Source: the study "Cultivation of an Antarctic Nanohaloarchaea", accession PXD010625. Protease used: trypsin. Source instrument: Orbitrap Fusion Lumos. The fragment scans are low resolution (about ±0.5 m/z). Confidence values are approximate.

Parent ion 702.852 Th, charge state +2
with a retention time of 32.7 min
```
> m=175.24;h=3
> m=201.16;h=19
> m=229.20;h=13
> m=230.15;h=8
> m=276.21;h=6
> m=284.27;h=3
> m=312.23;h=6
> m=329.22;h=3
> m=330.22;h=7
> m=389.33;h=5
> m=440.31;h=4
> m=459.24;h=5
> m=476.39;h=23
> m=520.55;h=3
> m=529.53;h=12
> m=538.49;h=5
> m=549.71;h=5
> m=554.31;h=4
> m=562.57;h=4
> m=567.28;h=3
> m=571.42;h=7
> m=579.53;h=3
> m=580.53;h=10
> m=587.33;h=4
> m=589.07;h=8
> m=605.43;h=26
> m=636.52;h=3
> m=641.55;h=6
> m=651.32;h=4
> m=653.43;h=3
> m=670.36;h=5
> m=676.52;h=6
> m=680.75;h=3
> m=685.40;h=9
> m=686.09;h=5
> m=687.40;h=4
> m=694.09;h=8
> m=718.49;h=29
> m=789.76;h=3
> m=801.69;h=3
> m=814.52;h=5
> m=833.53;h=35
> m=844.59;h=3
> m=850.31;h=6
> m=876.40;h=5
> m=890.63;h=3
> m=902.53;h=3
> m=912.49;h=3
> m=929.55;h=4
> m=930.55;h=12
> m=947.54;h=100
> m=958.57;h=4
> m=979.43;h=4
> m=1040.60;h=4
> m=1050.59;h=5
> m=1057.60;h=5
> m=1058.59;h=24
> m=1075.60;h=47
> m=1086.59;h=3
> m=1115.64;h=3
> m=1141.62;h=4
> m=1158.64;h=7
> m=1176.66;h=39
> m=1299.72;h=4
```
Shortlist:
1) DLTQNDLESLTR (99%)
Cleavages seen: 10 of 11
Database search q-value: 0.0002
What each peak is:
175.24,y1
276.21,y2
389.33,y3
476.39,y4
605.43,y5
718.49,y6
833.53,y7
947.54,y8
1075.60,y9
538.49,y9²⁺
1176.66,y10
589.07,y10²⁺
229.20,b2
330.22,b3
687.40,b6
459.24,y4-NH3
587.33,y5-H2O
930.55,y8-NH3
1057.60,y9-H2O
1058.59,y9-NH3
529.53,y9-H2O²⁺
1158.64,y10-H2O
312.23,b3-H2O
440.31,b4-H2O
554.31,b5-H2O
670.36,b6-NH3
912.49,b8-NH3
201.16,a2
694.09,precursor-H2O²⁺